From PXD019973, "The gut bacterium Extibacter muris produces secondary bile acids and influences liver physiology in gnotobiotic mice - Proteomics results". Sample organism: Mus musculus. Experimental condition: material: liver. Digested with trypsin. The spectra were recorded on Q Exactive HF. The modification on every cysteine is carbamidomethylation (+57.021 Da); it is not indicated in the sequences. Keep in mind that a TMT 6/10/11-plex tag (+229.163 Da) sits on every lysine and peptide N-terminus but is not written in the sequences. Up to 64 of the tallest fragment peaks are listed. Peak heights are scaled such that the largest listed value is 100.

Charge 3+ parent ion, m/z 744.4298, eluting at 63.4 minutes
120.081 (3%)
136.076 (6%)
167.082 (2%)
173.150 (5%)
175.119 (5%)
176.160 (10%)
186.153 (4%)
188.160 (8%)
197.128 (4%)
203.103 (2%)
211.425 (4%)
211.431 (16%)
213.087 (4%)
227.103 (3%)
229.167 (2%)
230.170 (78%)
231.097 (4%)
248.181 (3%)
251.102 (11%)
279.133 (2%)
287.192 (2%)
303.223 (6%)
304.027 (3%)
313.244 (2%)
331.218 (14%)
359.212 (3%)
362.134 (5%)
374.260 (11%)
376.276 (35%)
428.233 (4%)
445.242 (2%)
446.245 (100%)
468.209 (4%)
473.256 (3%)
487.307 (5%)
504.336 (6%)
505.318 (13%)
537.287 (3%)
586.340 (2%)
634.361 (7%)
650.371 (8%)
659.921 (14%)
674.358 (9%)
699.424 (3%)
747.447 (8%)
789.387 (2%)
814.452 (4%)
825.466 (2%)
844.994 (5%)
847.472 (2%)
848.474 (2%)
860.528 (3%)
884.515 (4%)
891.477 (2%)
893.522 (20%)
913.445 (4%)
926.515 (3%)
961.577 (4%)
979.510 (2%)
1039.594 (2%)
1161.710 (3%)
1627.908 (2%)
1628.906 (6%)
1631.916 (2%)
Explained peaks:
- 376.276: y1 +K
- 505.318: y2 +E
- 634.361: y3 +E
- 747.447: y4 +L
- 860.528: y5 +L
- 961.577: y6 +T
- 659.921: y7^2+ +K
- 844.994: y11^2+
- 893.522: y12^2+ +P
- 331.218: b1 +T
- 446.245: b2 +D
- 913.445: b7
- 487.307: y2-H2O
- 884.515: y12-H2O^2+
- 428.233: b2-H2O
- 303.223: a1
- 213.087: internal DP
- 468.209: internal PPSAD
- 825.466: internal PPSADK
- 230.170: whole tag
ID: TDPPSADKTLLEEK - almost certain
Error: +0.5 ppm
Intensity explained: 64%
Bonds covered: 10 of 13
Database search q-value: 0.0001
From protein: GrpE protein homolog 1, mitochondrial (Grpel1, Q99LP6)
Protein positions: 51-64